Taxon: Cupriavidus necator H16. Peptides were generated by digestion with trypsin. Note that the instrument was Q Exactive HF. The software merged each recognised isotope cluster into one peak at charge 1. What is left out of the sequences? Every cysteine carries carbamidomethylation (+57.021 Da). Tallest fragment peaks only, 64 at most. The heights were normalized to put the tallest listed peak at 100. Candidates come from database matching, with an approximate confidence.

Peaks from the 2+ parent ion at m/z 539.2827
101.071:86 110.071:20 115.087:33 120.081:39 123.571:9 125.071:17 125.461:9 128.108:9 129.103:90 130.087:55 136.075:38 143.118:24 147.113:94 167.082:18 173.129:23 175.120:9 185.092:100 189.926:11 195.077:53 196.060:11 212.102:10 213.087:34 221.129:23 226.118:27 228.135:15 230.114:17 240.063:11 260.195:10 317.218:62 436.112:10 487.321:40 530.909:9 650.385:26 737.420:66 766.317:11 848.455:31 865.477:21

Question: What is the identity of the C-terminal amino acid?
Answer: Lysine (K).

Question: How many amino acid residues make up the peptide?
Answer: 10 amino acid residues.

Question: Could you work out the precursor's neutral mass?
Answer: 1076.551 Da, calculated as (m/z − 1.00728) × 2.

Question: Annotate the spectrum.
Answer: 185.092: a2, 147.113: y1, 129.103: y1-H2O, 101.071: imm(Q), 737.420: y7, 317.218: y3, 130.087: y1-NH3, 195.077: b2-H2O, 487.321: y5, 136.075: imm(Y), 213.087: b2, 848.455: y8-NH3, 226.118: internal-PQ, 650.385: y6, 865.477: y8, 228.135: internal-GIG, 260.195: y2

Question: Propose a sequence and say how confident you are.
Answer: DPQSYGIGLK - very strong

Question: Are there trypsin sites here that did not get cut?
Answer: It has none.

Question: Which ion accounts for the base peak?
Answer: That peak, m/z 185.092, is a2: the first 2 residues (DP), charge 1+, minus CO.

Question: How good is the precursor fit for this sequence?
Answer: The mass error is +0.6 ppm, as the calculated m/z is 539.2824.